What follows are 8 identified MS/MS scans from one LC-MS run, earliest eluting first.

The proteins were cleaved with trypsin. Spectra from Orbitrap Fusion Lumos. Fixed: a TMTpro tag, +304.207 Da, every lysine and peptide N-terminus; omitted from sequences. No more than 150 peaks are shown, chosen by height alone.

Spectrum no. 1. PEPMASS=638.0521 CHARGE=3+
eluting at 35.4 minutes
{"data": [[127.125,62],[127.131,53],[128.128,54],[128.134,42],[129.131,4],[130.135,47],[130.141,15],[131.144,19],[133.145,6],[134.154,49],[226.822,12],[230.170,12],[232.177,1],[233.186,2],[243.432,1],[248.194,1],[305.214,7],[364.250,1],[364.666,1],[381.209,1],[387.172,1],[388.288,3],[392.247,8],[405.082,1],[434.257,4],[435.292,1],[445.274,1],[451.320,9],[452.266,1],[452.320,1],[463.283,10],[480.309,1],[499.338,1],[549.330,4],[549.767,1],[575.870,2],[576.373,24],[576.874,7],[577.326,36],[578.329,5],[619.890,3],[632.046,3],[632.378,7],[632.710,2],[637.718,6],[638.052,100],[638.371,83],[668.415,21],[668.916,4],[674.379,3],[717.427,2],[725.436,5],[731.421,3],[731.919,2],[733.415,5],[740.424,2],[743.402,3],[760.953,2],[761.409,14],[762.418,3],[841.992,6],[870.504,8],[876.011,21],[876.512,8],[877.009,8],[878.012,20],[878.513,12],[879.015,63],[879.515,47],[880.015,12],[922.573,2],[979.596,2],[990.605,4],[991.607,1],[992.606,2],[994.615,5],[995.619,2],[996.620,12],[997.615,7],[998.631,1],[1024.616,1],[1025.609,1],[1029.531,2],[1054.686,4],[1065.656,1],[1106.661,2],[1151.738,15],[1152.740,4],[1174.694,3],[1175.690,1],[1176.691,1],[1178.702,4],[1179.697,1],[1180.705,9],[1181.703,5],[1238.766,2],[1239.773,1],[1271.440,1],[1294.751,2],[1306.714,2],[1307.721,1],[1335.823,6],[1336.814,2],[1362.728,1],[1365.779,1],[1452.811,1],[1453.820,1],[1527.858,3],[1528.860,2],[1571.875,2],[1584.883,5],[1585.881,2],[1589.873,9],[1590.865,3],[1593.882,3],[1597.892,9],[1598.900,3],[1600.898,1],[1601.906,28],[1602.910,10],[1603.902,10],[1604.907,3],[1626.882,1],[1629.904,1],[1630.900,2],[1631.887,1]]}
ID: SANPSPGNKK - 99%
Peaks accounted for:
127.13: reporter
127.13: reporter
128.13: reporter
128.13: reporter
129.13: reporter
130.14: reporter
130.14: reporter
131.14: reporter
133.15: reporter
134.15: reporter
305.21: tag ion
364.25: a1
392.25: b1
435.29: a2
445.27: b2-H2O
451.32: y1
452.32: y1 iso1
463.28: b2
499.34: y3++
549.33: a3
576.37: y5++
576.87: y5++ iso1
577.33: b3
578.33: b3 iso1
619.89: y6++
632.05: p-H2O+++
632.38: p-NH3+++
632.71: p-NH3+++ iso1
638.05: p+++
668.42: y7++
668.92: y7++ iso1
674.38: b4
725.44: y8++
731.42: b9++
731.92: b9++ iso1
733.42: a5
743.40: b5-H2O
760.95: y9++
761.41: b5
762.42: b5 iso1
1029.53: b8
1054.69: y4
1151.74: y5
1152.74: y5 iso1
1238.77: y6
1239.77: y6 iso1
1335.82: y7

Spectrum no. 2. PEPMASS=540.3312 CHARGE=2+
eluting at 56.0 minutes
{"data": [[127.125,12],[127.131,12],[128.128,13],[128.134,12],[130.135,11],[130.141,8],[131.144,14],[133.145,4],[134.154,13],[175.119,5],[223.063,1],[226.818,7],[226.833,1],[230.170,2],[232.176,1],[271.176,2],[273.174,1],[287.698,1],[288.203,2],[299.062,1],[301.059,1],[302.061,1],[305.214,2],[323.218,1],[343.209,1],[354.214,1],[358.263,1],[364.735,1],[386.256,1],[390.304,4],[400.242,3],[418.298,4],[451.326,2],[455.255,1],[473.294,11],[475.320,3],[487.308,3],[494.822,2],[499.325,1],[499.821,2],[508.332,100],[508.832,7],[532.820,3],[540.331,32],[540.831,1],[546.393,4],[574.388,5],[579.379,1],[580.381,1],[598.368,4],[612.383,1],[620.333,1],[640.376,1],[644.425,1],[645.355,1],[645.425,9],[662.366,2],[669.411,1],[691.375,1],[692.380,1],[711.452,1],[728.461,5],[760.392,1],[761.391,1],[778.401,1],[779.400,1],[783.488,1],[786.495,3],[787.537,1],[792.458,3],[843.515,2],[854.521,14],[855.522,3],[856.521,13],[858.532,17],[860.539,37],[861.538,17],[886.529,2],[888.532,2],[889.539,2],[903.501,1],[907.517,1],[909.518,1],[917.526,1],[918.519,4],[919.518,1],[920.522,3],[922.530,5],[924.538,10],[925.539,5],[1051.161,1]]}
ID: IGVAM[Oxidation]LR - 90%
Peaks accounted for:
127.13: reporter
127.13: reporter
128.13: reporter
128.13: reporter
130.14: reporter
130.14: reporter
131.14: reporter
133.15: reporter
134.15: reporter
175.12: y1
271.18: y2-NH3
288.20: y2
305.21: tag ion
390.30: a1
418.30: b1
475.32: b2
508.33: p-CH4SO++
508.83: p-CH4SO++ iso1
540.33: p++
540.83: p++ iso1
546.39: a3
574.39: b3
598.37: y6-CH4SO
645.43: b4
662.37: y6
728.46: b5-CH4SO
792.46: b5

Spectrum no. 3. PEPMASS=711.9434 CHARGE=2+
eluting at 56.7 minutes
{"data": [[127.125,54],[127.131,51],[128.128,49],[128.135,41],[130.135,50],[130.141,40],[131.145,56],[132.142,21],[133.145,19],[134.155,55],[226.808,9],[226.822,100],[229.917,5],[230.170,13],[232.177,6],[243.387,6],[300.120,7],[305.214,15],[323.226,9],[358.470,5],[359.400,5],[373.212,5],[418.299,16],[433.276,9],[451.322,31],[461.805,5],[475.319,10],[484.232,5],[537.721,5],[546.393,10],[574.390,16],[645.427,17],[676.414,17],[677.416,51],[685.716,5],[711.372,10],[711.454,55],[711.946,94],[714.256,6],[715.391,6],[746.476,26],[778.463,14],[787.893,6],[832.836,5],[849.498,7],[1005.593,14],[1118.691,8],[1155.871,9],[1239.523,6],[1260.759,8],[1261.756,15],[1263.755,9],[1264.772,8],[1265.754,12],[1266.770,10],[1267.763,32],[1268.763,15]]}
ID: LGVATPEK - 99%
Peaks accounted for:
127.13: reporter
127.13: reporter
128.13: reporter
128.14: reporter
130.14: reporter
130.14: reporter
131.15: reporter
132.14: reporter
133.15: reporter
134.16: reporter
305.21: tag ion
418.30: b1
451.32: y1
475.32: b2
546.39: a3
574.39: b3
645.43: b4
677.42: y3
711.95: p++
746.48: b5
778.46: y4
849.50: y5
1005.59: y7

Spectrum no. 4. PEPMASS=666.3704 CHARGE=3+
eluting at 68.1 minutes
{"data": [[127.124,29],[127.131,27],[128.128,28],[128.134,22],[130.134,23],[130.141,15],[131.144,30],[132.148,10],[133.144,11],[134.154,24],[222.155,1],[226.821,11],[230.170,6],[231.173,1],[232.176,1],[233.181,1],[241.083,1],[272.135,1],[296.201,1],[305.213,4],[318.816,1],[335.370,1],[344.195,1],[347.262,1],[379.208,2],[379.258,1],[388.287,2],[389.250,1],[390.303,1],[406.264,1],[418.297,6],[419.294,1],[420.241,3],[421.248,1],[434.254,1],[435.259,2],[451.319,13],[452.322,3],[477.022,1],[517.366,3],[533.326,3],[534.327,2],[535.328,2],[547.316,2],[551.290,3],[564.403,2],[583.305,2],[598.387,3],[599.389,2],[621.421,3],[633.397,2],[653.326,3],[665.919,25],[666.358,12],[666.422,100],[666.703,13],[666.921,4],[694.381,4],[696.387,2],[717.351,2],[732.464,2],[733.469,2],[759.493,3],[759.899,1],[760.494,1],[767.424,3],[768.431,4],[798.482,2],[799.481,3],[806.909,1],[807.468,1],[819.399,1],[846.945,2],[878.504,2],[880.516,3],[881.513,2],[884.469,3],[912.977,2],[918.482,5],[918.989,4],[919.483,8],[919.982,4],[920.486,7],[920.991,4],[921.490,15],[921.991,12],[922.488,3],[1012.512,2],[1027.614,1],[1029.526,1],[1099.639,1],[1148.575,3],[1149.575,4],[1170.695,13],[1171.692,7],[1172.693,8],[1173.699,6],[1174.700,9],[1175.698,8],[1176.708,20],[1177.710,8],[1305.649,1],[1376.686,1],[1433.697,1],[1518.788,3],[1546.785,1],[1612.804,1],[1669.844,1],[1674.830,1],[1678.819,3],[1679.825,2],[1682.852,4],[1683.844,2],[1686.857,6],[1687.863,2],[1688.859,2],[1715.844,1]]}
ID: YFREEFEAGIK - 90%
Peaks accounted for:
127.12: reporter
127.13: reporter
128.13: reporter
128.13: reporter
130.13: reporter
130.14: reporter
131.14: reporter
132.15: reporter
133.14: reporter
134.15: reporter
305.21: tag ion
451.32: y1
452.32: y1 iso1
564.40: y2
621.42: y3
653.33: b7++
717.35: b9++
1012.51: b5-NH3
1029.53: b5
1305.65: b7
1376.69: b8
1433.70: b9
1518.79: a10
1546.79: b10

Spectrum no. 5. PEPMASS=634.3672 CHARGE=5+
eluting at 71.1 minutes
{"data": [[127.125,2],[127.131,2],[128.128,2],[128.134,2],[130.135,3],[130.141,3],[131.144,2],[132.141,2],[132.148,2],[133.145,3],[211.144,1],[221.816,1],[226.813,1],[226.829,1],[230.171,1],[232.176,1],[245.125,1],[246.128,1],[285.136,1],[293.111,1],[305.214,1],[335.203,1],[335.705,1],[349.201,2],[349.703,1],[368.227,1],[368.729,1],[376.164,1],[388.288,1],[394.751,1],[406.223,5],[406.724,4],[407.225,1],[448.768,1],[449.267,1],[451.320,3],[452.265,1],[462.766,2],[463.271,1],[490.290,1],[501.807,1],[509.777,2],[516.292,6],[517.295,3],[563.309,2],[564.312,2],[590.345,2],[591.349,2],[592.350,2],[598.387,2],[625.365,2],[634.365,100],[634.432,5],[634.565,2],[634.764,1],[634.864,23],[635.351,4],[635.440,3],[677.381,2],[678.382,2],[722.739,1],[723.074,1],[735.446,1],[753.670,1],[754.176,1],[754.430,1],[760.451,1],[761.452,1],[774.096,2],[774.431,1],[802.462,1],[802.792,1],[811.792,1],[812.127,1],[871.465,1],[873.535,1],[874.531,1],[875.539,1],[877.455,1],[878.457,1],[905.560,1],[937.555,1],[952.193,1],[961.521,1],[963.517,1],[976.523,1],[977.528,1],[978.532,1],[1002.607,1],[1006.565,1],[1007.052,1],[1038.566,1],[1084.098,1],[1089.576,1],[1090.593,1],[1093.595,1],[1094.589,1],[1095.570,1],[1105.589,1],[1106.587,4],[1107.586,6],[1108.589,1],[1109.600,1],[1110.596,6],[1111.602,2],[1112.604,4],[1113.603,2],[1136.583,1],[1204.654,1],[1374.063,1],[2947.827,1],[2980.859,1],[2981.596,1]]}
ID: VLRDDDNKPLVYEPGLHFK - 99%
Peaks accounted for:
127.13: reporter
127.13: reporter
128.13: reporter
128.13: reporter
130.14: reporter
130.14: reporter
131.14: reporter
132.14: reporter
132.15: reporter
133.15: reporter
305.21: tag ion
368.23: y3++
368.73: y3++ iso1
394.75: b4++
451.32: y1
452.27: b5++
501.81: y6++
509.78: b6++
598.39: y2
625.37: b11+++
634.37: p^5
634.57: p^5 iso1
634.76: p^5 iso2
722.74: b13+++
723.07: b13+++ iso1
735.45: y3
774.10: b15+++
774.43: b15+++ iso1
802.46: y11++
811.79: b16+++
905.56: y5
937.56: b11++
1002.61: y6

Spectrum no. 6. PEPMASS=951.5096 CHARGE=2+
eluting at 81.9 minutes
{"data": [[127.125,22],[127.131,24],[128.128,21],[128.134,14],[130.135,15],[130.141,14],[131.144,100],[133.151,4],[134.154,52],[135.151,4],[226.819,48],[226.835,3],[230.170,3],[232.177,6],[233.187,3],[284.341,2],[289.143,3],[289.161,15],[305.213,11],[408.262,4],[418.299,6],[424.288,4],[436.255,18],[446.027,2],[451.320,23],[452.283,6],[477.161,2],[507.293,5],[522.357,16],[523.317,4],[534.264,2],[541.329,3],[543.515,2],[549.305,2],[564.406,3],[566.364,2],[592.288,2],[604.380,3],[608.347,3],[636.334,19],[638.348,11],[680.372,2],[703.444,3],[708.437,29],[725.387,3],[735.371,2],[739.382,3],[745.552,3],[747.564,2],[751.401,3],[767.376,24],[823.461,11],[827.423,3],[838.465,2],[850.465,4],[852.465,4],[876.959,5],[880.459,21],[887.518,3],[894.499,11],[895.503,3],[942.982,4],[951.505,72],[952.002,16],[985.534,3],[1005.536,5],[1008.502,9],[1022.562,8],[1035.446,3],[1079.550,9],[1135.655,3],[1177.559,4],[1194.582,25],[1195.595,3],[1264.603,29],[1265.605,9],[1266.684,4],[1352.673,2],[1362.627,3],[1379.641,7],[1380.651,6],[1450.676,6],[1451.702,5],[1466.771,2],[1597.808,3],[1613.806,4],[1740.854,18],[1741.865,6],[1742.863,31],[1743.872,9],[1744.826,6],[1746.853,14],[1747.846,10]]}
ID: MAEMIQADWAK - 99%
Peaks accounted for:
127.13: reporter
127.13: reporter
128.13: reporter
128.13: reporter
130.14: reporter
130.14: reporter
131.14: reporter
133.15: reporter
134.15: reporter
135.15: reporter
305.21: tag ion
408.26: a1
436.26: b1
451.32: y1
507.29: b2
522.36: y2
636.33: b3
708.44: y3
739.38: a4
767.38: b4
823.46: y4
852.47: a5
880.46: b5
894.50: y5
895.50: y5 iso1
951.51: p++
952.00: p++ iso1
1005.54: y6-NH3
1022.56: y6
1079.55: b7
1177.56: b8-NH3
1194.58: b8
1195.60: b8 iso1
1266.68: y8
1451.70: b10
1466.77: y10

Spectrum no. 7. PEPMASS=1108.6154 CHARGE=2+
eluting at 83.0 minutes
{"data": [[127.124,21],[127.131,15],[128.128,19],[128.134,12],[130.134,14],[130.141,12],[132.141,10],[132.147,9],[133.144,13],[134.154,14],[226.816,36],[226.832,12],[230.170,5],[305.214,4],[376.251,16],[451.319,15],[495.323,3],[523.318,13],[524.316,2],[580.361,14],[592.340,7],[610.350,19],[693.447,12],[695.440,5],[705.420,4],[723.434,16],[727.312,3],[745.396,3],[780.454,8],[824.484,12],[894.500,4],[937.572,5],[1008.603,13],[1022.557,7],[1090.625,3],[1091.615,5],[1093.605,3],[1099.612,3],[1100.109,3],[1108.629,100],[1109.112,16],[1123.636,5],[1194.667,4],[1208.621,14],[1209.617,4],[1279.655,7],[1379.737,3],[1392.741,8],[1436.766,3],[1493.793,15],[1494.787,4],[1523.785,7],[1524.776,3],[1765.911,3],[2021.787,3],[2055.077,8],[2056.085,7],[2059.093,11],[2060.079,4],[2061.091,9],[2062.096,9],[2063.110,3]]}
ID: AFSIGGGQADALMLEK - 99%
Peaks accounted for:
127.12: reporter
127.13: reporter
128.13: reporter
128.13: reporter
130.13: reporter
130.14: reporter
132.14: reporter
132.15: reporter
133.14: reporter
134.15: reporter
305.21: tag ion
376.25: b1
451.32: y1
495.32: a2
523.32: b2
524.32: b2 iso1
580.36: y2
592.34: b3-H2O
610.35: b3
693.45: y3
695.44: a4
705.42: b4-H2O
723.43: b4
780.45: b5
824.48: y4
894.50: b7
937.57: y5
1008.60: y6
1022.56: b8
1093.61: b9
1099.61: p-H2O++
1100.11: p-H2O++ iso1
1123.64: y7
1194.67: y8
1208.62: b10
1209.62: b10 iso1
1279.66: b11
1379.74: y10
1392.74: b12
1436.77: y11
1493.79: y12
1494.79: y12 iso1
1523.79: b13
1524.78: b13 iso1
1765.91: b15

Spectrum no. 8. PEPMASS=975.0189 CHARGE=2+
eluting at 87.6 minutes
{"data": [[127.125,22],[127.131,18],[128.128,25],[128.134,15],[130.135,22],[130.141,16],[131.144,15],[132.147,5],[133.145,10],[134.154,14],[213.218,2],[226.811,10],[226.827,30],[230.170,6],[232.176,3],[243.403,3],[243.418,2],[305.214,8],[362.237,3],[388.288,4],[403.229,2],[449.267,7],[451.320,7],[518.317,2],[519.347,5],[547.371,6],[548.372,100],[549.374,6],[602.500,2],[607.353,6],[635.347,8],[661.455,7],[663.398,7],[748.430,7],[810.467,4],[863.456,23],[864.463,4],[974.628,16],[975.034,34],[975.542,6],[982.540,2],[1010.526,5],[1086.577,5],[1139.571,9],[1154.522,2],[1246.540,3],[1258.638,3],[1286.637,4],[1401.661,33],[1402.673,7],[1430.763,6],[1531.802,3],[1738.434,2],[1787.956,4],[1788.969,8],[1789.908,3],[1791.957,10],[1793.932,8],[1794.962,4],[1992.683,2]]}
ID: GSWLDFEFDPK - 99%
Peaks accounted for:
127.13: reporter
127.13: reporter
128.13: reporter
128.13: reporter
130.14: reporter
130.14: reporter
131.14: reporter
132.15: reporter
133.15: reporter
134.15: reporter
305.21: tag ion
362.24: b1
449.27: b2
451.32: y1
548.37: y2
549.37: y2 iso1
607.35: a3
635.35: b3
663.40: y3
748.43: b4
810.47: y4
863.46: b5
864.46: b5 iso1
1010.53: b6
1086.58: y6
1139.57: b7
1258.64: a8
1286.64: b8
1401.66: b9
1402.67: b9 iso1